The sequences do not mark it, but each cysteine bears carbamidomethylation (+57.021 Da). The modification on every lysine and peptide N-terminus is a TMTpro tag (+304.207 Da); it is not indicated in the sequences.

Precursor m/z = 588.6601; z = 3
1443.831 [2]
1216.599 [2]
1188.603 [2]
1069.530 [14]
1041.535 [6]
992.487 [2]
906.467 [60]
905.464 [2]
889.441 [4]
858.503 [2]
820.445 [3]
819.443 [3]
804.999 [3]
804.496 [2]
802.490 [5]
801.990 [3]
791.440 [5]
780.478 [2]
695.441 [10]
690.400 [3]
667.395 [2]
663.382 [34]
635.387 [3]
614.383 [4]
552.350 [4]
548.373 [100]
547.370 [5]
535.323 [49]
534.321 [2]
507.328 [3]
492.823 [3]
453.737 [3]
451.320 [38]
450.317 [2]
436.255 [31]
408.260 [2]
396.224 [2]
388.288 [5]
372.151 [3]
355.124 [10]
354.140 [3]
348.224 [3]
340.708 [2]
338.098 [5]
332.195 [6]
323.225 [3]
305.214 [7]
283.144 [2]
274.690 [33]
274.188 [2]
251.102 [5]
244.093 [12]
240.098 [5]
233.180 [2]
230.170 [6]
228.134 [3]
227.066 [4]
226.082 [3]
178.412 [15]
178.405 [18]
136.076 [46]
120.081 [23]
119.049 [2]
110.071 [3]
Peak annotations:
451.320,y1 +K
548.373,y2 +P
274.690,y2++
695.441,y3 +F
348.224,y3++
858.503,y4 +Y
436.255,b1 +M
535.323,b2 +V
663.382,b3 +Q
791.440,b4 +Q
906.467,b5 +D
1069.530,b6 +Y
1216.599,b7 +F
889.441,b5-NH3
408.260,a1
507.328,a2
635.387,a3
1041.535,a6
1188.603,a7
228.134,int(VQ)
244.093,int(QD)
372.151,int(QQD)
120.081,immonium F
136.076,immonium Y
305.214,whole tag
Putative IDs:
#1 MVQQDYFPK (prob. 99%)
Formula: C69[13C]14H128N14[15N]4O21S
Calculated mass: 1762.9573 Da
Explained intensity: 76%
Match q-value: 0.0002
Precursor neutral mass: 1762.958 Da

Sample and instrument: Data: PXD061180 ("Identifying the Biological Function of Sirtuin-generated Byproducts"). The sample was sourced from Homo sapiens. The study asks whether O-acetyl-ADP-ribose, a byproduct of sirtuin deacetylation, and related metabolites bind proteins. HCT116 cell lysates were treated with water or each metabolite, heated over a temperature gradient, and the soluble proteome was quantified in one TMTpro multiplex using a proteome integral solubility (PISA) assay. The runs are basic reversed-phase fractions of that single multiplex. Sample conditions: strain: HCT116; material: cell lysate; extract: soluble fraction after 48-58 °C heat gradient; multiplexed treatments: water control, O-acetyl-ADP-ribose, ADP-ribose, nicotinamide, NAD, AMP (1 mM each). The protease used was trypsin. Fragmentation was carried out by HCD, with Orbitrap Fusion Lumos as the instrument.